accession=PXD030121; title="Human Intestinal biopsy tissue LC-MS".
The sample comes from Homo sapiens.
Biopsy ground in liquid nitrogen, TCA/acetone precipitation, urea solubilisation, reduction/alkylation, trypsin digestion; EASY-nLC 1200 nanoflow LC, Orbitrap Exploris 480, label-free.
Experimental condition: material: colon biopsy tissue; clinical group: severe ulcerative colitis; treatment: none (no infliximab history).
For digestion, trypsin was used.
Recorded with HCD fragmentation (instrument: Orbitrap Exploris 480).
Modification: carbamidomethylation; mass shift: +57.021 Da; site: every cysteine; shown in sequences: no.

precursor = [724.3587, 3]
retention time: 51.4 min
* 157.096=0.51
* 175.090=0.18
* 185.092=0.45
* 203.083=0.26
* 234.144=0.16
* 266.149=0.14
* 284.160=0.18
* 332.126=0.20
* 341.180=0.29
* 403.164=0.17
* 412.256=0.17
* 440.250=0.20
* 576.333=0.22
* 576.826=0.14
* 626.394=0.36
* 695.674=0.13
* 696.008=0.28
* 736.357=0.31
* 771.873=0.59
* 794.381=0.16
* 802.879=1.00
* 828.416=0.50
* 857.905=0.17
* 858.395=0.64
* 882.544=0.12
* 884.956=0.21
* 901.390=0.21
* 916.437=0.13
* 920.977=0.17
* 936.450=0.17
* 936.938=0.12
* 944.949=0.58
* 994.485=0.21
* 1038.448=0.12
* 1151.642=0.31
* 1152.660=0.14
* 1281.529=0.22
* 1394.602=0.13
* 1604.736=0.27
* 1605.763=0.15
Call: MAEALLACCPGDQKPGILAR 90%
Monoisotopic mass: 2170.0697 Da
Matched intensity: 32%
Bond coverage: 9 of 19
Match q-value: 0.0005
Protein match: Nesprin-3 (SYNE3, Q6ZMZ3)
Organism: Homo sapiens
Observed mass: 2170.054 Da
Assigned peaks:
* 157.096=0.51 (none)
* 175.090=0.18 (a2)
* 185.092=0.45 (none)
* 203.083=0.26 (b2)
* 234.144=0.16 (none)
* 266.149=0.14 (none)
* 284.160=0.18 (none)
* 332.126=0.20 (b3)
* 341.180=0.29 (none)
* 403.164=0.17 (b4)
* 412.256=0.17 (none)
* 440.250=0.20 (none)
* 576.333=0.22 (y11(2+))
* 576.826=0.14 (none)
* 626.394=0.36 (y6)
* 695.674=0.13 (none)
* 696.008=0.28 (none)
* 736.357=0.31 (y13(2+))
* 771.873=0.59 (y14(2+))
* 794.381=0.16 (none)
* 802.879=1.00 (none)
* 828.416=0.50 (y15(2+))
* 857.905=0.17 (none)
* 858.395=0.64 (none)
* 882.544=0.12 (y8)
* 884.956=0.21 (y16(2+))
* 901.390=0.21 (none)
* 916.437=0.13 (none)
* 920.977=0.17 (none)
* 936.450=0.17 (none)
* 936.938=0.12 (none)
* 944.949=0.58 (none)
* 994.485=0.21 (none)
* 1038.448=0.12 (none)
* 1151.642=0.31 (y11)
* 1152.660=0.14 (none)
* 1281.529=0.22 (none)
* 1394.602=0.13 (none)
* 1604.736=0.27 (none)
* 1605.763=0.15 (none)